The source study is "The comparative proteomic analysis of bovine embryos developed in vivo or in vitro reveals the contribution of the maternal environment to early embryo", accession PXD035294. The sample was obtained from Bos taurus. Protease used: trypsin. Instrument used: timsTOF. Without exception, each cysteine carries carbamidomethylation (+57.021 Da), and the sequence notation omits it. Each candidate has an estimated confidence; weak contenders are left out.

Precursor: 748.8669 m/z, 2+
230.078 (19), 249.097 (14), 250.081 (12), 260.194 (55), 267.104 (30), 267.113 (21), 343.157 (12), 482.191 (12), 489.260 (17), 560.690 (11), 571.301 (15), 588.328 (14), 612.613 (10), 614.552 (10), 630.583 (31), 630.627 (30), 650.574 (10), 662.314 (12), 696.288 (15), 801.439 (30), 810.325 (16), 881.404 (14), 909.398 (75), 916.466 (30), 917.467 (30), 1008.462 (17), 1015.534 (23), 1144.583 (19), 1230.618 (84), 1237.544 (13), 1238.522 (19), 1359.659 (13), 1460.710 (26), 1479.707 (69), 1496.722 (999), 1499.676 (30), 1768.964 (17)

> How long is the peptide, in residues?
13 residues in total.

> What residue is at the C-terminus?
K, lysine.

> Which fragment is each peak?
249.097 (b2-H2O), 260.194 (y2), 267.104 (b2), 343.157 (internal-QVD), 482.191 (b4), 489.260 (y4), 571.301 (y5-NH3), 588.328 (y5), 696.288 (b6), 801.439 (y7), 810.325 (b7), 881.404 (a8), 909.398 (b8), 916.466 (y8), 917.467 (y8 iso1), 1008.462 (b9), 1015.534 (y9), 1230.618 (y11), 1237.544 (b11), 1359.659 (y12), 1496.722 (p)

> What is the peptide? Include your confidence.
HESQVDNVVNDLK
Match probability: 99%

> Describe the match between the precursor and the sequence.
The theoretical m/z is 748.8706, which gives an error of -5.0 ppm.

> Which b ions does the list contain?
b2, b4, b6, b7, b8, b9 and b11.